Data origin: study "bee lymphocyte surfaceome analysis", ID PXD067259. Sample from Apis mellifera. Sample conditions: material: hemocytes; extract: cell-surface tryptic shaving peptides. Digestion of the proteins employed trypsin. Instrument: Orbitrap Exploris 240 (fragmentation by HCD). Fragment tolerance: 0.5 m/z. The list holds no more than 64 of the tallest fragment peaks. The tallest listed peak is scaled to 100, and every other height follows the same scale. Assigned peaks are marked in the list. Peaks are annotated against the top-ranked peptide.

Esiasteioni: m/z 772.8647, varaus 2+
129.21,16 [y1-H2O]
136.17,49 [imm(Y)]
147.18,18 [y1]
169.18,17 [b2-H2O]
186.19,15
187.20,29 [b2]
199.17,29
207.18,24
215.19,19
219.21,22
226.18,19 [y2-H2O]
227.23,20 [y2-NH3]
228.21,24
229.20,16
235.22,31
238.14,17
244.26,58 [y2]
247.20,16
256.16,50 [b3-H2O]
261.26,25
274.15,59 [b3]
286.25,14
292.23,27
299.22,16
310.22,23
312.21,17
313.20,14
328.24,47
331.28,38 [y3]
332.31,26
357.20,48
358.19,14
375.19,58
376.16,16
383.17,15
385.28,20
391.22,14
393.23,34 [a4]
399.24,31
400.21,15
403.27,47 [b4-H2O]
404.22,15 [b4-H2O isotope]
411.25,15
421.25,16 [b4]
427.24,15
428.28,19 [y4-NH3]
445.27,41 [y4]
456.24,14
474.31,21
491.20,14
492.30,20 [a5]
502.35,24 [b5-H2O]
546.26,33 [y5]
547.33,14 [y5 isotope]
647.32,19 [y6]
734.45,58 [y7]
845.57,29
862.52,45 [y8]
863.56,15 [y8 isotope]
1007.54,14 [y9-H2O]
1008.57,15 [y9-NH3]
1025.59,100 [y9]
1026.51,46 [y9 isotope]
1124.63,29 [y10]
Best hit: EGSFVYQSTTNSPK
Reliability: 99%
Formula: C67H101N17O25 | Monoisotopic mass: 1543.7155 Da | Precursor error: -0.4 ppm | Share of listed intensity explained: 56% | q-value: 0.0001 | Species: Apis mellifera | Residues the ladder does not order: E1-G2